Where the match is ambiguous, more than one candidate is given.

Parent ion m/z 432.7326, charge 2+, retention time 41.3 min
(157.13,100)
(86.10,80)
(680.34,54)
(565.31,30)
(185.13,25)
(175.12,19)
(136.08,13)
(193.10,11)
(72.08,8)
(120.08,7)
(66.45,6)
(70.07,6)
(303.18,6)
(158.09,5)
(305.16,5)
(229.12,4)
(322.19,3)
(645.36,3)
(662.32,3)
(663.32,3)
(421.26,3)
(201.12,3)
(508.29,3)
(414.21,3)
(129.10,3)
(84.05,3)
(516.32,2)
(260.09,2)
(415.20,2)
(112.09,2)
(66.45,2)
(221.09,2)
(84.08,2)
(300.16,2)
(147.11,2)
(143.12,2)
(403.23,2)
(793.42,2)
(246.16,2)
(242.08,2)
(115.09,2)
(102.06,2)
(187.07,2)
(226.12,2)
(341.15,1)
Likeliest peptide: ALDGSVFR [0.99]
Molecular formula: C38H61N11O12 | Precursor error: +0.6 ppm | Explained intensity: 82% | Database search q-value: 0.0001 | Protein match: Malate dehydrogenase (Oxaloacetate-decarboxylating) (NADP(+))., Phosphate acetyltransferase (Pden_2224, A1B472) | Position in protein: 422-429 | Taxon: Paracoccus denitrificans | Residues the ladder does not order: none
Labelled peaks: 72.08 Imm-V, 86.10 Imm-L/I, 112.09 Imm-R-NH3, 120.08 Imm-F, 157.13 a2, 158.09 y1-NH3, 175.12 y1, 185.13 b2, 201.12 internal LD-CO, 229.12 internal LD, 242.08 internal DGS-H2O, 260.09 internal DGS, 300.16 b3, 305.16 y2-NH3, 322.19 y2, 421.26 y3, 508.29 y4, 565.31 y5, 662.32 y6-H2O, 663.32 y6-NH3, 680.34 y6, 793.42 y7

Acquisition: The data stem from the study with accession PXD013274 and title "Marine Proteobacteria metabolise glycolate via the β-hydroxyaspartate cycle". The origin of the sample is Paracoccus denitrificans PD1222. Recorded for this sample: strain: PD1222; material: cells; time: mid-exponential phase; extract: SDS lysate, tryptic peptides (SP3). Enzyme used for proteolysis: trypsin. Acquisition was done on Q Exactive.